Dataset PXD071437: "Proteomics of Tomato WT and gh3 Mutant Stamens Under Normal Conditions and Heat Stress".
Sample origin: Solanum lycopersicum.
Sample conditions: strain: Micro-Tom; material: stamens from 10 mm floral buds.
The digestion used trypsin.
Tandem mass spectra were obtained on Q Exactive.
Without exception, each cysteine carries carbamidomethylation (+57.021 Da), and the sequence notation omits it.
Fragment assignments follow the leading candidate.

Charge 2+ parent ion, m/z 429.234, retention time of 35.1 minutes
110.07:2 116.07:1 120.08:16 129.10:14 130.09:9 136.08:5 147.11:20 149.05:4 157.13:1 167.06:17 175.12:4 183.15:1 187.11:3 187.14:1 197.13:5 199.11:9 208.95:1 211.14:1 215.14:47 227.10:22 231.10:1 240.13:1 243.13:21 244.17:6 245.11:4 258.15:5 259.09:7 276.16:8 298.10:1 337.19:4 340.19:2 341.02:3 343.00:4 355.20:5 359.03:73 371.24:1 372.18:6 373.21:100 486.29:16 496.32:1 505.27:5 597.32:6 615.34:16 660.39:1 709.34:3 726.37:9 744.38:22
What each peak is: 147.11: y1 +K, 276.16: y2 +E, 373.21: y3 +P, 486.29: y4 +L, 615.34: y5 +E, 744.38: y6 +E, 243.13: b2 +LE, 372.18: b3 +E, 129.10: y1-H2O, 130.09: y1-NH3, 258.15: y2-H2O, 355.20: y3-H2O, 597.32: y5-H2O, 726.37: y6-H2O, 215.14: a2, 183.15: int LP-CO, 199.11: int PE-CO, 211.14: int LP, 227.10: int PE, 231.10: int EE-CO, 259.09: int EE, 340.19: int ELP
Best candidate: LEELPEK
Estimated probability: 99%
Mods: none; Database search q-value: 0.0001; Protein: Uncharacterized protein (LOC101246758, A0A3Q7F3J4); Protein positions: 60-66; Measured neutral mass: 856.453 Da; Stretches of unproven order: none